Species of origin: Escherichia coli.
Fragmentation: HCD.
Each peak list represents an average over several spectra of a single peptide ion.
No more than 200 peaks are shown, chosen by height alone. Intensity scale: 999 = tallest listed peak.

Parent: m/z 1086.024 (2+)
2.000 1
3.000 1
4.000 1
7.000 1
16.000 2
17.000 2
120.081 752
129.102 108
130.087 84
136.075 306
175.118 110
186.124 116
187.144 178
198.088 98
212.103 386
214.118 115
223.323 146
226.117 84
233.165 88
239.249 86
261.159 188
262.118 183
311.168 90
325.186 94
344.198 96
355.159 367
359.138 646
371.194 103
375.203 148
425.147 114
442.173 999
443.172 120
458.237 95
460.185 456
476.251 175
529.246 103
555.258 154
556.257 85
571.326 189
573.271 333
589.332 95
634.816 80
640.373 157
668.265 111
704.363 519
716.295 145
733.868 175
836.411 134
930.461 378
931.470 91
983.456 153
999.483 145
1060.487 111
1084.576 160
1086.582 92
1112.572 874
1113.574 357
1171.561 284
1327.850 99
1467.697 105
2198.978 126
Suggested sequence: FLNTLYTM[Oxidation]GPSPEPNM[Oxidation]TIL (confidence 90%)
Molecular formula: C97H151N21O31S2
Calculated monoisotopic mass: 2170.0326 Da
Bonds covered: 7 of 18
Protein match: Formate acetyltransferase 1 (pflB, P09373)
Position in protein: 357-375
Organism: Escherichia coli
Order not fixed by the main ion series: F1-L2, Y6-M8, G9-S11, P12-E13, P14-L19
Peaks accounted for:
  704.36 y6
  930.46 y8
  1171.56 y11
  261.16 b2
  375.20 b3
  476.25 b4
  589.33 b5
  1467.70 b13
  640.37 y6-64
  999.48 y9-18
  458.24 b4-18
  571.33 b5-18
  836.41 b7-17
  983.46 b8-17
  233.17 a2
  359.14 internal PNM[Oxidation]
  460.19 internal PNM[Oxidation]T
  573.27 internal PNM[Oxidation]TI
  120.08 imm F
  136.08 imm Y
  931.47 y8 isotope